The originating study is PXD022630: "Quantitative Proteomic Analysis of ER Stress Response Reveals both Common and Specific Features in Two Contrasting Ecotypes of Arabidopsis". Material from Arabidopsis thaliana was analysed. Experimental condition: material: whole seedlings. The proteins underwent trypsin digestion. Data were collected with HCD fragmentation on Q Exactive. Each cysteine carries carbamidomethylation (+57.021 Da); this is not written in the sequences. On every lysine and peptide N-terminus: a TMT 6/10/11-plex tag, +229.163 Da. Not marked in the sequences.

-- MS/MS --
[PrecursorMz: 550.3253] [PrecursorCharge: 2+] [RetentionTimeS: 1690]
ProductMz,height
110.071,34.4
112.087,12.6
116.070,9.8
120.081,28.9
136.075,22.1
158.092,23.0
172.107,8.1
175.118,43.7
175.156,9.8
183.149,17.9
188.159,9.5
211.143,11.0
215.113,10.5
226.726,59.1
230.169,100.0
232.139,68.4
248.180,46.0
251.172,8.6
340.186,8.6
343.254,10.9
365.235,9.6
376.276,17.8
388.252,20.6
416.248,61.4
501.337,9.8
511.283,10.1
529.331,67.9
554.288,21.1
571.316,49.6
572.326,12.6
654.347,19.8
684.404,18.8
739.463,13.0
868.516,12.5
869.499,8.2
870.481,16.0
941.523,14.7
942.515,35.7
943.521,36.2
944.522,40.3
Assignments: 175.118 [y1]; 232.139 [y2]; 571.316 [y5]; 684.404 [y6]; 416.248 [b1]; 529.331 [b2]; 739.463 [b4]; 868.516 [b5]; 158.092 [y1-NH3]; 215.113 [y2-NH3]; 554.288 [y5-NH3]; 388.252 [a1]; 501.337 [a2]; 183.149 [IP-CO internal]; 211.143 [IP internal]; 340.186 [PIE internal]; 112.087 [immonium R-NH3]; 230.169 [tag ion]; 572.326 [y5 13C]
Best candidate: WIPIEGR (0.99)
PTMs: only the fixed ones; Formula: C49[13C]4H83N12[15N]O12; Mass error: -2.6 ppm; Bonds covered: 5 of 6; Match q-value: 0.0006; Measured neutral mass: 1098.636 Da; Stretches of unproven order: P3-I4